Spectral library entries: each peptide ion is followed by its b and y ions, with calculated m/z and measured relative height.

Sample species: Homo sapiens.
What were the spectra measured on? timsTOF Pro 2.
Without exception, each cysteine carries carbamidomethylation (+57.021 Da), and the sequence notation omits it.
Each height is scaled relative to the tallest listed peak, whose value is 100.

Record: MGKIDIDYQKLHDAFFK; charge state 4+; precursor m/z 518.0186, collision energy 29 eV
317.164 100 b3
382.690 42 y6(2+)
503.279 74 y8(2+)
627.314 95 y5
648.840 79 y10(2+)
764.373 66 y6
820.409 40 y13(2+)
877.457 18 y7

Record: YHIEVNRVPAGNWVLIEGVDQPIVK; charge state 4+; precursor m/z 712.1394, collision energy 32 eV
301.130 100 b2
414.214 57 b3
456.318 25 y4
456.738 26 b7(2+)
506.272 11 b8(2+)
543.256 10 b4
549.314 22 y10(2+)
584.377 29 y5
590.317 57 b10(2+)
605.856 31 y11(2+)
618.828 26 b11(2+)
642.325 21 b5
675.849 79 b12(2+)
699.404 80 y6
756.367 56 b6
768.889 75 b13(2+)
798.472 57 y7
818.423 44 b14(2+)
855.493 88 y8
874.965 68 b15(2+)
912.469 10 b7
931.507 10 b16(2+)
984.536 59 y9
996.029 26 b17(2+)
1011.537 25 b8
1097.620 60 y10
1210.704 45 y11
1350.691 37 b12

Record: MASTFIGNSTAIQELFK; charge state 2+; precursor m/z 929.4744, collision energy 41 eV
290.117 45 b3
294.181 35 y2
391.165 10 b4
407.265 72 y3
536.308 55 y4
538.233 61 b5
651.317 100 b6
664.366 85 y5
708.339 61 b7
777.451 58 y6
848.488 36 y7
909.413 23 b9
949.535 47 y8
1010.461 21 b10
1036.567 35 y9
1081.498 34 b11
1150.610 18 y10
1194.582 18 b12
1207.632 68 y11
1320.716 52 y12
1322.641 53 b13
1467.784 49 y13
1568.832 46 y14

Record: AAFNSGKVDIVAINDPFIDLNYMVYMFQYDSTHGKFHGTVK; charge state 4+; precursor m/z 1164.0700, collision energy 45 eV
502.264 61 b10(2+)
551.798 100 b11(2+)
587.317 80 b12(2+)
676.341 61 b7
700.880 32 b14(2+)
758.394 30 b15(2+)
1003.521 33 b10
1102.589 33 b11
1111.601 14 y10
1173.626 35 b12
1277.088 38 y21(2+)
1286.710 71 b13
1391.144 29 y23(2+)
1447.686 85 y24(2+)
1515.780 75 b15
1569.746 33 y26(2+)
1627.260 14 y27(2+)

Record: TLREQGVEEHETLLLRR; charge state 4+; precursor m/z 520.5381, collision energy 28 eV
215.139 20 b2
343.185 33 b6(2+)
444.304 11 y3
450.785 100 y7(2+)
519.314 28 y8(2+)
557.388 17 y4
583.836 68 y9(2+)
628.341 22 b5
648.357 33 y10(2+)
654.813 38 b11(2+)
685.363 51 b6
705.336 25 b12(2+)
726.402 42 y12(2+)
784.431 40 b7
913.474 28 b8
1042.516 9 b9

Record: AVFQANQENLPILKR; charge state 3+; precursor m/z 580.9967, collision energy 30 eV
303.214 17 y2
313.721 42 y5(2+)
416.298 7 y3
491.806 49 y8(2+)
517.277 28 b5
529.382 18 y4
555.835 30 y9(2+)
612.857 7 y10(2+)
626.435 100 y5
648.375 39 y11(2+)
712.404 7 y12(2+)
739.519 49 y6
785.939 26 y13(2+)
853.562 36 y7
888.421 28 b8
982.604 14 y8
1002.464 14 b9
1110.663 7 y9
1115.548 22 b10
1224.706 8 y10

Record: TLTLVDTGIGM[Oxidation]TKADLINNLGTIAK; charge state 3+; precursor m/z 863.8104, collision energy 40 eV
215.139 47 b2
218.150 39 y2
316.187 51 b3
429.271 46 b4
432.282 40 y4
489.303 24 y5
528.339 9 b5
602.387 44 y6
643.366 9 b6
716.430 34 y7
809.945 61 y15(2+)
823.937 55 b16(2+)
830.473 33 y8
838.456 17 y16(2+)
914.519 30 b9
923.509 8 y18(2+)
943.557 8 y9
974.033 42 y19(2+)
1031.546 40 y20(2+)
1056.641 9 y10
1081.080 100 y21(2+)
1118.576 47 b11
1130.099 19 b22(2+)
1137.622 33 y22(2+)
1171.668 19 y11
1186.641 8 b23(2+)
1188.146 49 y23(2+)
1242.705 19 y12
1370.800 21 y13